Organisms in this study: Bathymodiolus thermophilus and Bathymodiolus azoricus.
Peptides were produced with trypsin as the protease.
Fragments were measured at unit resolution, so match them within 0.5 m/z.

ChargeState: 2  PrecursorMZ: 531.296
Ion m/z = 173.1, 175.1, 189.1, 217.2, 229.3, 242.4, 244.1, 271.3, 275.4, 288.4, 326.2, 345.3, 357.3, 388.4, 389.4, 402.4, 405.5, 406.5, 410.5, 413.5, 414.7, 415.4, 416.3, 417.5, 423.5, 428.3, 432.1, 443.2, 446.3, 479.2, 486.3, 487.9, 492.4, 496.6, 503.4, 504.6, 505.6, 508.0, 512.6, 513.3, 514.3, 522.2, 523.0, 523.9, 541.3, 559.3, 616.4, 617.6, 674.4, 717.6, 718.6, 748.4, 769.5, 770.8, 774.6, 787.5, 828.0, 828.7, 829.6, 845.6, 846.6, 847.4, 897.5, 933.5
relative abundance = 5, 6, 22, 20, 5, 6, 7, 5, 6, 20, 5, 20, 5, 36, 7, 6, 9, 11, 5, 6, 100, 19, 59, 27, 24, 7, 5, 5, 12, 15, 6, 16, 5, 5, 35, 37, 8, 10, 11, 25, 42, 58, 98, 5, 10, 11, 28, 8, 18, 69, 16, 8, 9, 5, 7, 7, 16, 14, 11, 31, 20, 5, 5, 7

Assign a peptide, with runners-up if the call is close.
SEQTIDLKK [confident]

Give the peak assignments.
m/z 189.1: a2
m/z 217.2: b2
m/z 275.4: y2
m/z 345.3: b3
m/z 388.4: y3
m/z 389.4: y3+i
m/z 423.5: y7(2+)
m/z 428.3: b4-18
m/z 446.3: b4
m/z 486.3: y4-17
m/z 487.9: y8(2+)
m/z 503.4: y4
m/z 522.2: p-18(2+)
m/z 541.3: b5-18
m/z 559.3: b5
m/z 616.4: y5
m/z 617.6: y5+i
m/z 674.4: b6
m/z 717.6: y6
m/z 718.6: y6+i
m/z 769.5: b7-18
m/z 787.5: b7
m/z 845.6: y7
m/z 846.6: y7+i
m/z 897.5: b8-18

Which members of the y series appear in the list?
y2, y3, y4, y5, y6, y7 and y8.

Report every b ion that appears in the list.
b2, b3, b4, b5, b6 and b7.

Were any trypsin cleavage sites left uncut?
Missed cleavage count: 1; located after K8.